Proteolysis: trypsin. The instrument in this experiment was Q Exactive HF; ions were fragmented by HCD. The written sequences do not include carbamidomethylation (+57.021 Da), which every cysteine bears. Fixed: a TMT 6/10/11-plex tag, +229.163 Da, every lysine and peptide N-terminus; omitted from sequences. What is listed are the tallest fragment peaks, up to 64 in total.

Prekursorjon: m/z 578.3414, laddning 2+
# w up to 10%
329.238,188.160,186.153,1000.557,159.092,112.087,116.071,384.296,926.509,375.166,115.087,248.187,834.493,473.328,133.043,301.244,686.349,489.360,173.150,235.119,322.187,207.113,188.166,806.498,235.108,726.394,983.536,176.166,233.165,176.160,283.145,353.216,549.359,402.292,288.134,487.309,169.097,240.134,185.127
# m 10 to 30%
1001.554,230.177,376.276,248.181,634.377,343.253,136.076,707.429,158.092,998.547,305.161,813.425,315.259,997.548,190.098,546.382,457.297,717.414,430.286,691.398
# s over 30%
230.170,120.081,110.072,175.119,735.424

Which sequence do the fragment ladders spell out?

The neutral mass calculated from the precursor m/z 578.3414 and charge 2+ is 1154.668 Da.

Here is the y series, read from the C-terminus and starting from water plus a proton (19.018):
y1 175.119: +156.101 = R
y2 322.187: +147.068 = F
y? 726.394: +404.207 = a gap that this step does not resolve
y? 813.425: +87.031 = S
Intact peptide (MH+) less the final y ion: 342.25 = L/I with the terminal +229.16

The b ions, taken from the N-terminus, build up from a proton (1.007):
b1 343.253: +342.246 = L/I with the terminal +229.16
b2 430.286: +87.033 = S
b4 634.377: +204.091 = a mass that would fit F + G
b5 735.424: +101.047 = T
b6 834.493: +99.069 = V
Whole peptide (MH+, less water) minus the last b ion: 303.17 = a mass that would fit F + R

From these steps alone: LS(204.091 Da)TVFR. Mass does not tell L from I, so L stands for either.

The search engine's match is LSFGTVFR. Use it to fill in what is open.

FG weighs 204.090, for the gap of 204.091.
Peptide mass: 1154.665 Da (calculated).

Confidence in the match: 99%
Labelled peaks: 230.17 [whole tag]; 120.08 [imm F]; 175.12 [y1]; 735.42 [b5]; 634.38 [b4]; 343.25 [b1]; 707.43 [a5]; 158.09 [y1-NH3]; 305.16 [y2-NH3]; 813.43 [y7]; 315.26 [a1]; 717.41 [b5-H2O]; 430.29 [b2]; 112.09 [imm R-NH3]; 834.49 [b6]; 322.19 [y2]; 806.50 [a6]; 726.39 [y6]; 549.36 [a3]; 402.29 [a2]